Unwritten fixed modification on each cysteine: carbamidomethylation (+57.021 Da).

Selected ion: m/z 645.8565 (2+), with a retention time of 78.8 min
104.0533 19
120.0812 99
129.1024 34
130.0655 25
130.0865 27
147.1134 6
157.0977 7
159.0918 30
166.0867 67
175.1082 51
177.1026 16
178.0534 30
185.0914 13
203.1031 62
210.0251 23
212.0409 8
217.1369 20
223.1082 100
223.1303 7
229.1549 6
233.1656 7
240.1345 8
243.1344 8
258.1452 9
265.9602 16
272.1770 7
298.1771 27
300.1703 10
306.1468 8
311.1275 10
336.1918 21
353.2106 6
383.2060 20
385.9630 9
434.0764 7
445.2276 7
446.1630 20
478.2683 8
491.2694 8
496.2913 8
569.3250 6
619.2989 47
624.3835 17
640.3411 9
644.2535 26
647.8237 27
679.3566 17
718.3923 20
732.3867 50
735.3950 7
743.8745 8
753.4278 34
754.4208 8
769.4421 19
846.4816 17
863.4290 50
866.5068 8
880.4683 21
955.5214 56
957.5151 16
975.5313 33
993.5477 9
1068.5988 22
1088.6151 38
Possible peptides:
1) TTIEKPVWLGF - 0.99
Mods: none
Elemental formula: C63H95N13O16
Calculated monoisotopic mass: 1289.7020 Da
Precursor error: -2.7 ppm
Intensity explained: 54%
Cleavages seen: 8 of 10
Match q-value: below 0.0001
Source protein: Ceruloplasmin (CP, P00450)
Termini: one end was not made by the enzyme
Order taken from the database: P6-V7
Annotation: y1+ +F at 166.0867 | y2+ +G at 223.1082 | y3+ +L at 336.1918 | y6+ +PVW at 718.3923 | y7+ +K at 846.4816 | y8+ +E at 975.5313 | y9+ +I at 1088.6151 | b2+ +TT at 203.1031 | b4+ +IE at 445.2276 | b7+ +KPV at 769.4421 | b8+ +W at 955.5214 | b8++ at 478.2683 | b9+ +L at 1068.5988 | y8-H2O+ at 957.5151 | b2-H2O+ at 185.0914 | b3-H2O+ at 298.1771 | a2+ at 175.1082 | EK-H2O internal at 240.1345 | IE internal at 243.1344 | EK internal at 258.1452 | WL-CO internal at 272.1770 | WL internal at 300.1703 | PVW internal at 383.2060 | PVWL internal at 496.2913 | Imm-F at 120.0812 | Imm-W at 159.0918

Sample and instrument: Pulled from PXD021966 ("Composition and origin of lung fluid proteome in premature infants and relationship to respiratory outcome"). The sample material stems from Homo sapiens. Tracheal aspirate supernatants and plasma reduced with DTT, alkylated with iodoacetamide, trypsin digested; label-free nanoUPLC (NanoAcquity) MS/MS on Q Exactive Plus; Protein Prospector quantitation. Sample conditions: material: tracheal aspirate; clinical group: intubated premature infant with lung injury. Enzyme: trypsin. Note that fragmentation was by HCD.